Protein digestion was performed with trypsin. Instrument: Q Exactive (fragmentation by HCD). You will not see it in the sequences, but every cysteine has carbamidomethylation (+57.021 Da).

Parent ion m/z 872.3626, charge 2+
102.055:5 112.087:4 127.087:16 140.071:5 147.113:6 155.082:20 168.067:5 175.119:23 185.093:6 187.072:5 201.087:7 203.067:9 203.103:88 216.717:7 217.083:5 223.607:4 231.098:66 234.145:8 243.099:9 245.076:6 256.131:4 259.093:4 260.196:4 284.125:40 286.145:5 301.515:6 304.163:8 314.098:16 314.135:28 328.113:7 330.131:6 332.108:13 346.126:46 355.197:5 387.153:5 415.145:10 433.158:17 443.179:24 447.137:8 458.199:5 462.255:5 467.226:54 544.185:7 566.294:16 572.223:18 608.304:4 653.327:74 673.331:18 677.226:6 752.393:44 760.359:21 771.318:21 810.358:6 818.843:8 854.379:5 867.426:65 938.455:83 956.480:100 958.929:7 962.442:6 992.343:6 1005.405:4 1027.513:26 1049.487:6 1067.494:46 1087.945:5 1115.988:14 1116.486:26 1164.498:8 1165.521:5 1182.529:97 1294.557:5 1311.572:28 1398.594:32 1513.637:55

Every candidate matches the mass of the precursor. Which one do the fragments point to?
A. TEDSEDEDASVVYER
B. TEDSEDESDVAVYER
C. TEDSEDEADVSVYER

Answer: C

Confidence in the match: 99%
Peak labels: 102.06 E immonium; 112.09 R-NH3 immonium; 175.12 y(1); 187.07 int. AD; 201.09 int. EA; 203.07 int. DS; 203.10 a(2); 217.08 int. SE; 231.10 b(2); 245.08 int. ED; 304.16 y(2); 314.10 int. EDS-H2O; 328.11 b(3)-H2O; 332.11 int. EDS; 346.13 b(3); 415.15 b(4)-H2O; 433.16 b(4); 447.14 int. DSED; 467.23 y(3); 544.19 b(5)-H2O; 566.29 y(4); 653.33 y(5); 677.23 b(6); 752.39 y(6); 867.43 y(7); 938.46 y(8); 992.34 b(9); 1049.49 y(9)-H2O; 1067.49 y(9); 1182.53 y(10); 1294.56 y(11)-NH3; 1311.57 y(11); 1398.59 y(12); 1513.64 y(13)